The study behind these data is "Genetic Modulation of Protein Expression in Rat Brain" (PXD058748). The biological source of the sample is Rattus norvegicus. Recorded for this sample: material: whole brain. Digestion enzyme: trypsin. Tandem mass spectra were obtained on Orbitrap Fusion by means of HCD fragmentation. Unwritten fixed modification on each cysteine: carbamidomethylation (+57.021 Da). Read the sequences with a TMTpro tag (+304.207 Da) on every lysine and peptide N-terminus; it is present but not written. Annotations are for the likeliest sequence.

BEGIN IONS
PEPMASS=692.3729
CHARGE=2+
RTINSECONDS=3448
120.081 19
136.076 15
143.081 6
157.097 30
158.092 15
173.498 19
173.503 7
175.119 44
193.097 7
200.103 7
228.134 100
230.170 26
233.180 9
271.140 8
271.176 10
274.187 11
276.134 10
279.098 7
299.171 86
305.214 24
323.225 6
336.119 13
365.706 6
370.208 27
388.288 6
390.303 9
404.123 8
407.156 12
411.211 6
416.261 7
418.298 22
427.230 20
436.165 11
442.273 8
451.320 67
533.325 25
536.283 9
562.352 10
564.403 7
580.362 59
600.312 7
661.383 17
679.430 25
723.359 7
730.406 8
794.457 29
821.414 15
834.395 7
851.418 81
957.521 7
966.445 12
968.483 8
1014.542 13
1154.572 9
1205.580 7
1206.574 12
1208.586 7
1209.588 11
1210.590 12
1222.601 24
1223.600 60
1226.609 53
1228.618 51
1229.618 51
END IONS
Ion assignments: 851.418 [y6]; 175.119 [y1]; 533.325 [b2]; 305.214 [whole tag]; 418.298 [b1]; 120.081 [imm(F)]; 661.383 [b3]; 158.092 [y1-NH3]; 821.414 [b4]; 966.445 [y7]; 436.165 [int QCF]; 271.176 [y2-NH3]; 390.303 [a1]; 968.483 [b5]; 404.123 [int DQC]; 723.359 [y5]; 416.261 [y3]; 834.395 [y6-NH3]
First choice: LDQCFQLR
How sure: almost certain, 99%
PTMs: only the fixed ones
Chemical formula: C54[13C]7H99N15[15N]2O17S
Matched intensity: 26%
Residues the ladder does not order: Q6-L7